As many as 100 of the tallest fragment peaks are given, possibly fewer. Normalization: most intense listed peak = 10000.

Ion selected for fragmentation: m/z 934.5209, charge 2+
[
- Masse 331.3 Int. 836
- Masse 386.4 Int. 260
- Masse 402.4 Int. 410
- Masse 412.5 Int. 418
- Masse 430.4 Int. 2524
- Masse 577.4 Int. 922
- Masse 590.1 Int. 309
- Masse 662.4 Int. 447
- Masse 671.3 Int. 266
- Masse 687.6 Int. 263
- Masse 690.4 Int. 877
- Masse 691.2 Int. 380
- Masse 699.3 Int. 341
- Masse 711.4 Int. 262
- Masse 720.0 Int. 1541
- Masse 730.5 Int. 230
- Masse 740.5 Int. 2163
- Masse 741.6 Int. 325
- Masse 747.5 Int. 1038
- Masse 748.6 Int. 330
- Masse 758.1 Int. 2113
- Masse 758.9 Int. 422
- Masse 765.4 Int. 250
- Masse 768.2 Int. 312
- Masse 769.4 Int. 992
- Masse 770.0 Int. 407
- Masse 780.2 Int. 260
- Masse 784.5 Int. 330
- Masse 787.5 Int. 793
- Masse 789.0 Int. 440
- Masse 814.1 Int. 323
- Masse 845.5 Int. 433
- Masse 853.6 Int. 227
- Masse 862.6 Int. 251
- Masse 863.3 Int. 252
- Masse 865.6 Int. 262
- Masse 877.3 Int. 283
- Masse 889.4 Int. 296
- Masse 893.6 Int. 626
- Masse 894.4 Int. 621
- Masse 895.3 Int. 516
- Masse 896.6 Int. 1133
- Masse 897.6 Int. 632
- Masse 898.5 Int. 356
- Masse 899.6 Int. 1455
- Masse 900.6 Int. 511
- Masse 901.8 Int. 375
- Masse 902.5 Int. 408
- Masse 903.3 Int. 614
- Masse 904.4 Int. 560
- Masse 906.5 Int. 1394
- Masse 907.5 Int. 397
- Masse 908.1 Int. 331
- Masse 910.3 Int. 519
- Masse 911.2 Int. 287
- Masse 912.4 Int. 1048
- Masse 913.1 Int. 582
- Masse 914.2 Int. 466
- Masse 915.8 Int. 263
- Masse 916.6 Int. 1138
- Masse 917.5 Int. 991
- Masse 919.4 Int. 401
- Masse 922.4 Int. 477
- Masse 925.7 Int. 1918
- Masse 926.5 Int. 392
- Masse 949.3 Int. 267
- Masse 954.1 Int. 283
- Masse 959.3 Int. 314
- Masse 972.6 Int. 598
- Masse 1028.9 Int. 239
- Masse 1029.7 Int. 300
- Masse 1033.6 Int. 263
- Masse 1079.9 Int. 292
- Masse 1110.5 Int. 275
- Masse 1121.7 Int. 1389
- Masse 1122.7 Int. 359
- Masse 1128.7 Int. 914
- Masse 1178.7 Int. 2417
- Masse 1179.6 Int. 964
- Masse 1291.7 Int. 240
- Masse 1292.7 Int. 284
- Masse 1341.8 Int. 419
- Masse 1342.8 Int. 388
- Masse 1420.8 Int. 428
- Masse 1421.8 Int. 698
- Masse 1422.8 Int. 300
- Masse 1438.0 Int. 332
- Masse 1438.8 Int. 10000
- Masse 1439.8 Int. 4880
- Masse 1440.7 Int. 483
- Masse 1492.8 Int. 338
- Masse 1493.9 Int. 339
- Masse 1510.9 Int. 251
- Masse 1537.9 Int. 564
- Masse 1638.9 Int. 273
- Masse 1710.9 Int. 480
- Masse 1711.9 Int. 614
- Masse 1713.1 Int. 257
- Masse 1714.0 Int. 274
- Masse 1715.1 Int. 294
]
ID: [TMT6plex]-TVPYGPQGVYSNK[TMT6plex]
Certainty: 99%
Molecular formula: C80[13C]8H136N18[15N]2O24 | Cleavages seen: 10 of 12 | Protein's organism: Homo sapiens | Precursor neutral mass: 1867.027 Da | Cleavage: one end was not made by the enzyme
Fragment ions: b1 = 331.3; a2 = 402.4; b2 = 430.4; y3 = 577.4; a4 = 662.4; b4 = 690.4; b4 iso1 = 691.2; y11 2+ = 720.0; y4 = 740.5; y4 iso1 = 741.6; b5 = 747.5; b5 iso1 = 748.6; y12 2+ = 769.4; y6 = 896.6; y6 iso1 = 897.6; precursor-H2O 2+ = 925.7; b7 = 972.6; b8 = 1029.7; y8 = 1121.7; y8 iso1 = 1122.7; b9 = 1128.7; y9 = 1178.7; y9 iso1 = 1179.6; b10 = 1291.7; y10 = 1341.8; y10 iso1 = 1342.8; y11-H2O = 1420.8; y11-NH3 = 1421.8; y11-NH3 iso1 = 1422.8; y11 = 1438.8; y11 iso1 = 1439.8; b12 = 1492.8; b12 iso1 = 1493.9; y12 = 1537.9

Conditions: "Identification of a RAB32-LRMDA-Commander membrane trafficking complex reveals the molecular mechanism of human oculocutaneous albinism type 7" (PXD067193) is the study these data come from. Source organism: Homo sapiens. Sample conditions: material: GFP-trap pulldown from cultured cells; treatment: GFP-trap pull-down; method: TMT 10plex, high-pH fractionated, SPS-MS3, Proteome Discoverer result file. Cleaved with trypsin. MS/MS fragmentation: CID. Expect fragment mass errors of up to 0.5 m/z.